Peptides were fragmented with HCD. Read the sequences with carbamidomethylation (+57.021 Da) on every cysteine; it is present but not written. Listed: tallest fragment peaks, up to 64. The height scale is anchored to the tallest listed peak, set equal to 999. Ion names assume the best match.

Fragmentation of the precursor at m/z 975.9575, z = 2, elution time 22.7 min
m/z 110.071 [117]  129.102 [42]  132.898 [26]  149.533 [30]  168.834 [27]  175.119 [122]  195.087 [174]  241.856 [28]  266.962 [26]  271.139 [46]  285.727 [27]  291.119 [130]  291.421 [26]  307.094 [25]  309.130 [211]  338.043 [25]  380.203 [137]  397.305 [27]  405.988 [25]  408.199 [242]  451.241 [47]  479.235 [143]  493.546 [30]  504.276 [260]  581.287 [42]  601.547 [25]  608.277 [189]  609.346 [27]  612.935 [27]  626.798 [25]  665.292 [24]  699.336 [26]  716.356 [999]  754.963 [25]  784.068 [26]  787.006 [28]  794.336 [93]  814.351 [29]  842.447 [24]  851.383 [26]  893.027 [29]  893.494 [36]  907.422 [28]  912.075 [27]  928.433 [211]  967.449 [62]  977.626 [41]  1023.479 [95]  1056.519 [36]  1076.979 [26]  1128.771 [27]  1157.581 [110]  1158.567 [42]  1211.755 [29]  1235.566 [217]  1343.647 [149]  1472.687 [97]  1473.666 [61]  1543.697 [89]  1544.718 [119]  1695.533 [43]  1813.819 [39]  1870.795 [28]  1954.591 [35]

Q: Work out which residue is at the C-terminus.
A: Arginine, written R.

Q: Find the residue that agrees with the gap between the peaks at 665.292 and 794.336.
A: The observed gap, 129.044, agrees with the residue mass of glutamate (E), 129.043.

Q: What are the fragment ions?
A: 175.119 [y1 +R] | 504.276 [y4 +VTE] | 716.356 [y6 +PD] | 928.433 [y8 +PD] | 1056.519 [y9 +K] | 1157.581 [y10 +T] | 1343.647 [y12 +GE] | 1472.687 [y13 +E] | 1543.697 [y14 +A] | 907.422 [y17^2 +GNV] | 195.087 [b2 +HG] | 309.130 [b3 +N] | 408.199 [b4 +V] | 479.235 [b5 +A] | 608.277 [b6 +E] | 665.292 [b7 +G] | 794.336 [b8 +E] | 1023.479 [b10 +TK] | 1235.566 [b12 +PD] | 699.336 [y6-NH3] | 814.351 [y7-NH3] | 291.119 [b3-H2O] | 380.203 [a4] | 451.241 [a5] | 967.449 [precursor-NH3^2] | 271.139 [int GNV] | 110.071 [Imm-H]

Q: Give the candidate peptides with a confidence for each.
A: HGNVAEGETKPDPDVTER 99%

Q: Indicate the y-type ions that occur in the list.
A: y1, y4, y6, y8, y9, y10, y12, y13, y14 and y17.

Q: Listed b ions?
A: b2, b3, b4, b5, b6, b7, b8, b10 and b12.

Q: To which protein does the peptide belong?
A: Hemopexin (HPX, P02790), residues 32 to 49.

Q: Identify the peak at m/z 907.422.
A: mz=907.422; ion=y17^2; description=the last 17 residues (GNVAEGETKPDPDVTER), charge 2+